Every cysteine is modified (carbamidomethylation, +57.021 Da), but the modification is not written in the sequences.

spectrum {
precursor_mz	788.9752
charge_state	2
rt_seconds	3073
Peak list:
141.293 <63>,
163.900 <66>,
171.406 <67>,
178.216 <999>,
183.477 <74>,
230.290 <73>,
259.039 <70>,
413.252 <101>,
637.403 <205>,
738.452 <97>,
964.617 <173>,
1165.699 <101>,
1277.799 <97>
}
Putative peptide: GK(+114.04)LEAIITPPPAKK (0.90)
PTMs: a diglycine remnant of ubiquitin on K2 | Theoretical neutral mass: 1575.9348 Da | Mass error: +0.6 ppm | Share of listed intensity explained: 26% | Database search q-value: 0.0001 | Protein match: Core histone macro-H2A.1 (MACROH2A1, O75367) | Protein's organism: Homo sapiens | Precursor neutral mass: 1575.936 Da | Residues the ladder does not order: G1-L3, E4-A5, P9-K14
Identified fragments:
413.252: b3+
637.403: y6+
738.452: y7+
964.617: y9+

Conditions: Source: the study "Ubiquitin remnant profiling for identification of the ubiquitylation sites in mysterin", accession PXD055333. The sample was prepared from Homo sapiens. Conditions of this sample: strain: HEK293T; material: cells; genotype: mysterin wild type overexpression; extract: K-ε-GG ubiquitin remnant peptide enrichment. Digestion was done with trypsin. Mass spectrometer: Orbitrap Fusion Lumos. Fragmentation method: HCD.